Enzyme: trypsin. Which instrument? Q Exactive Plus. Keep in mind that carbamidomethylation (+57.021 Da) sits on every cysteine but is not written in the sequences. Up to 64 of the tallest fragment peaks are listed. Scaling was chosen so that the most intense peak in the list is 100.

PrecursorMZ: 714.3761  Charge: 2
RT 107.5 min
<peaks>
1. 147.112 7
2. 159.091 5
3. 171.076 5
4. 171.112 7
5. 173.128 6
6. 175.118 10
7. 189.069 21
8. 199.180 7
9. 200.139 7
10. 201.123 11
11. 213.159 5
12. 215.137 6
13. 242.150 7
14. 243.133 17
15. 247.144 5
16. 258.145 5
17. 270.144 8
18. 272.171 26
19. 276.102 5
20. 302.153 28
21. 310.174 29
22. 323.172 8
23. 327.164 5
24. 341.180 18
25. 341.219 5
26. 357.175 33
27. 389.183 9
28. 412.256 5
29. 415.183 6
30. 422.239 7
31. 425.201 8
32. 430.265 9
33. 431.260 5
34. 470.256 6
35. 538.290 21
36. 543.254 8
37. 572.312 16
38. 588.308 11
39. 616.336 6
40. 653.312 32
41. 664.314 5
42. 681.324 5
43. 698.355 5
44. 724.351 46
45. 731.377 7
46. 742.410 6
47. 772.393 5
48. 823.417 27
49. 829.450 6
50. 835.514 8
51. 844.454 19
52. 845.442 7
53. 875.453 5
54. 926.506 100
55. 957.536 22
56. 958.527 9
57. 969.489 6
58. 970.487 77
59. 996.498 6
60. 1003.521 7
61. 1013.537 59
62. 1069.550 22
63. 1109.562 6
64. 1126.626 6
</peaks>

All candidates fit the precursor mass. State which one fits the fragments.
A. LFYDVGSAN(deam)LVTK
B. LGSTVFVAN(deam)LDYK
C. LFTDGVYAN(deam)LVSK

B fits best. Ion types: b and y; matched: 1 for A, 11 for B and 1 for C.

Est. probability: 0.99
Annotated peaks: 147.112 y1 | 310.174 y2 | 425.201 y3 | 538.290 y4 | 653.312 y5 | 724.351 y6 | 823.417 y7 | 970.487 y8 | 1069.550 y9 | 171.112 b2 | 258.145 b3 | 341.180 b4-18 | 415.183 int(AN(deam)LD)